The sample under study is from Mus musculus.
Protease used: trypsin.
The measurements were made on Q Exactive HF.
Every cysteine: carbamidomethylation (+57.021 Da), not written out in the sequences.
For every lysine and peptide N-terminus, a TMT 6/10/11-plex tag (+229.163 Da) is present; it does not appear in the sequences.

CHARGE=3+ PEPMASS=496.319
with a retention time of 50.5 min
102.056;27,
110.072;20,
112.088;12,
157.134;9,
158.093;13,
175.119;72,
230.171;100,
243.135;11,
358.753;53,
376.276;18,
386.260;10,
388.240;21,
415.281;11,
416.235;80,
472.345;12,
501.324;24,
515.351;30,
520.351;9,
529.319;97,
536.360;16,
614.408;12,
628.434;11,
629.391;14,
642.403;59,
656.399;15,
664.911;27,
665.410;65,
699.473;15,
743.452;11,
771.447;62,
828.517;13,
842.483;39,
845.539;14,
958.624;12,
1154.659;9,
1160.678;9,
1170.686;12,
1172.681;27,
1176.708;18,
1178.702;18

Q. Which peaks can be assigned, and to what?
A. 175.119 y1, 358.753 y4^2+, 845.539 y5, 958.624 y6, 536.360 y7^2+, 416.235 b2, 529.319 b3, 642.403 b4, 771.447 b5, 842.483 b6, 158.093 y1-17, 515.351 y2-17, 628.434 y3-17, 699.473 y4-17, 828.517 y5-17, 388.240 a2, 501.324 a3, 614.408 a4, 743.452 a5, 243.135 internal EL, 102.056 imm(E), 112.088 imm(R-17), 230.171 whole tag

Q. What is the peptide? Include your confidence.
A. GELLEAIKR (99%)

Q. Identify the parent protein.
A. Superoxide dismutase [Mn], mitochondrial (Sod2, P09671), residues 115 to 123.